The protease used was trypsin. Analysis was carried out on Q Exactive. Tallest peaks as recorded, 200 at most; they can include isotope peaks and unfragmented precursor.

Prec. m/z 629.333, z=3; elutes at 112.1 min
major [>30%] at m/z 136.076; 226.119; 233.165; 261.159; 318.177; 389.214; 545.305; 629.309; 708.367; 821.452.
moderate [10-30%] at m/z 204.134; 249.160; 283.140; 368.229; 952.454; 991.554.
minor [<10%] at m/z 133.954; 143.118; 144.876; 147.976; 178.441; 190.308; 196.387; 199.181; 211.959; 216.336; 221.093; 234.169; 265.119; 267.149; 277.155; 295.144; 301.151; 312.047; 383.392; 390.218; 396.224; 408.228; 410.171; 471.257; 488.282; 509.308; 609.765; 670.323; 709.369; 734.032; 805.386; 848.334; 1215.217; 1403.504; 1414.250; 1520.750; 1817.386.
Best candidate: FLFFDPQGILYGVANGK [0.99]
Theoretical neutral mass: 1884.9774 Da
Matched intensity: 73%
Observed mass: 1884.977 Da
Residues whose order the peaks leave open: F1-L2, F4-D5, P6-Q7, G16-K17
Peak assignments: 204.134 y2, 318.177 y3, 389.214 y4, 488.282 y5, 545.305 y6, 708.367 y7, 821.452 y8, 991.554 y10, 261.159 b2, 408.228 b3, 670.323 b5, 952.454 b8, 301.151 y3-NH3, 471.257 y5-NH3, 233.165 a2, 221.093 int(YG), 226.119 int(PQ), 249.160 int(LY-CO), 267.149 int(FF-CO), 277.155 int(LY), 283.140 int(PQG), 295.144 int(FF), 396.224 int(PQGI), 410.171 int(FFD), 509.308 int(PQGIL), 136.076 immonium Y, 234.169 a2 13C, 390.218 y4 13C, 709.369 y7 13C